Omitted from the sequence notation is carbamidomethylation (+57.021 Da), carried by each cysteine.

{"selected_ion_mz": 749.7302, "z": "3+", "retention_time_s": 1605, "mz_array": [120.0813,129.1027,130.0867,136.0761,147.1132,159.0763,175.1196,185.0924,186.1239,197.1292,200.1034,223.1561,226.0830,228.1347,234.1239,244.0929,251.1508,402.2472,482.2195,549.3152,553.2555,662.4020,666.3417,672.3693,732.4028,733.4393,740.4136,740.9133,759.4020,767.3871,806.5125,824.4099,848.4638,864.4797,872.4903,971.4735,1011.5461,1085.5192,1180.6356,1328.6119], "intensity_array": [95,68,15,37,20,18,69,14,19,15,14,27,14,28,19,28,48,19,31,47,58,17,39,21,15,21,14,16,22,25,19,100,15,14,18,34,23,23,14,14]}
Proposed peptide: TKHLLNVINENFGTLAFCR (near certain)
Modified residues: only the fixed ones
Formula: C100H159N29O28S
Cleavages seen: 9 of 18
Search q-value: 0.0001
Organism: Homo sapiens
Precursor neutral mass: 2246.169 Da
Fragment annotation: 824.4099 is y7 | 120.0813 is immonium F | 175.1196 is y1 | 553.2555 is y4 | 666.3417 is y5 | 971.4735 is y8 | 482.2195 is y3 | 228.1347 is LN internal | 244.0929 is NE internal | 767.3871 is y6 | 1085.5192 is y9 | 159.0763 is GT internal | 1328.6119 is y11 | 226.0830 is NE-H2O internal
Likely also present: HLYKELMGPWNKDEISTTDAIFVQR (4+), giving 251.1508 is b2 | 402.2472 is y3 | 549.3152 is y4 | 662.4020 is y5 | 733.4393 is y6 | 848.4638 is y7

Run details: Organism of origin: Homo sapiens. Experimental condition: strain: Panc-1; material: pancreatic ductal adenocarcinoma cells; treatment: pull-down with bait Flag-PAI-1; extract: anti-Flag immunoprecipitate. Peptides were produced with trypsin as the protease. Acquired on Q Exactive Plus with HCD.